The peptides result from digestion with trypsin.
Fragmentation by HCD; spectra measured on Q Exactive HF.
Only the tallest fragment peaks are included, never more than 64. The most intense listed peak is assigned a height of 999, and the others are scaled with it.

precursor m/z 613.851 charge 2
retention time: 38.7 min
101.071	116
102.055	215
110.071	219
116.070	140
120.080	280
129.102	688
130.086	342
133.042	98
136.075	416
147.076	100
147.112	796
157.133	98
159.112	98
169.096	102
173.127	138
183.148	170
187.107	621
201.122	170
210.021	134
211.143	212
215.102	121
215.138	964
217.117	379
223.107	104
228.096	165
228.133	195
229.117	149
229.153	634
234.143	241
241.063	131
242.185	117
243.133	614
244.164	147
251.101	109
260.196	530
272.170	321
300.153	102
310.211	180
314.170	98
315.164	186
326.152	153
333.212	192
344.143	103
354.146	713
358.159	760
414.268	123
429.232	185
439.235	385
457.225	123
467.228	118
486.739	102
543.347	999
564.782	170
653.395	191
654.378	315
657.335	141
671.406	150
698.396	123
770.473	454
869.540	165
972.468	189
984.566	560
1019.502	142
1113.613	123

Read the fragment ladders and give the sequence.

The neutral mass calculated from the precursor m/z 613.851 and charge 2+ is 1225.687 Da.

With water plus a proton (19.018) as the starting point, the y ladder from the C-terminus reads:
y1 147.112: +128.094 = K
y2 234.143: +87.031 = S
y3 333.212: +99.069 = V
y5 543.347: +210.135 = tentatively L/I + P, order unknown
y6 671.406: +128.059 = Q
y7 770.473: +99.067 = V
y8 869.540: +99.067 = V
y9 984.566: +115.026 = D
y10 1113.613: +129.047 = E
Last y ion to whole peptide (MH+): 113.08 = L/I

b ions read from the N-terminal end; the starting point is a proton (1.007):
b2 243.133: +242.126 = tentatively E + L/I, or K + N, order unknown
b3 358.159: +115.026 = D
b4 457.225: +99.066 = V

These steps get as far as LEDVVQ[210.135 Da]VSK, leaving the gaps open. L is written for L/I.

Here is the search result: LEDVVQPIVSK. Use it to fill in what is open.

210.135 Da is PI, whose residues add up to 210.137.
Whole peptide: calculated 1225.692 Da, measured 1225.687.

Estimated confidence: 99%
Peak identities: 147.112 y1 | 234.143 y2 | 333.212 y3 | 543.347 y5 | 671.406 y6 | 770.473 y7 | 869.540 y8 | 984.566 y9 | 1113.613 y10 | 243.133 b2 | 358.159 b3 | 457.225 b4 | 129.102 y1-H2O | 130.086 y1-NH3 | 217.117 y2-NH3 | 653.395 y6-H2O | 654.378 y6-NH3 | 215.138 a2 | 429.232 a4 | 159.112 internal-VS-CO | 169.096 internal-VS-H2O | 183.148 internal-PI-CO | 187.107 internal-VS | 211.143 internal-PI | 215.102 internal-DV | 228.133 internal-VQ | 310.211 internal-PIV | 314.170 internal-DVV | 344.143 internal-EDV | 101.071 Q immonium | 102.055 E immonium